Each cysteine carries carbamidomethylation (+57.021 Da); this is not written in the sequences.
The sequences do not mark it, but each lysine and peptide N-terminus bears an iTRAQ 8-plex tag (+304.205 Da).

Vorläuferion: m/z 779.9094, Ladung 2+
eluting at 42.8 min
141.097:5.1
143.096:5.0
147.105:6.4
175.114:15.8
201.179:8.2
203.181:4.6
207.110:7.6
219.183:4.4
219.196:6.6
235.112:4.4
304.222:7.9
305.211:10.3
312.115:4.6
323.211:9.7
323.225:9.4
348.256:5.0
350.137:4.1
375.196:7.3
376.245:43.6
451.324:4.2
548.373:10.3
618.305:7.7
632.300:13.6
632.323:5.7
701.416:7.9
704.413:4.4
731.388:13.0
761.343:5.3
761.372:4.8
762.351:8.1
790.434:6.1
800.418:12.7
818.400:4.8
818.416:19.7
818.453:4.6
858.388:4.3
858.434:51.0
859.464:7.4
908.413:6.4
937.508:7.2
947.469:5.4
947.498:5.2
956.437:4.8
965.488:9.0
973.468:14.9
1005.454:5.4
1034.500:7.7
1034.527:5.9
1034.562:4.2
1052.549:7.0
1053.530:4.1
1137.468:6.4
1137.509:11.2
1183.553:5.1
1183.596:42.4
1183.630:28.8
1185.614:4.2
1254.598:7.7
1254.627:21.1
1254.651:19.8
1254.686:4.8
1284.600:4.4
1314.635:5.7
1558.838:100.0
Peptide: APLN(+0.98)FFGNAFR
Probability: 0.35
Other candidates: -
Fragment assignments:
parent 1558.838
y7 858.434
b1 376.245
y10 1183.596
y8 973.468
b4 701.416
a1 348.256
y8-NH3 956.437
b7-H2O 1034.562

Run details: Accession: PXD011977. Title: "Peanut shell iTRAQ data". Organism: Arachis hypogaea. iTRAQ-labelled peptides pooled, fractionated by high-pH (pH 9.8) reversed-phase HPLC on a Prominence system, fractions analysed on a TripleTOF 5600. Digest: trypsin. Instrument: TripleTOF 5600.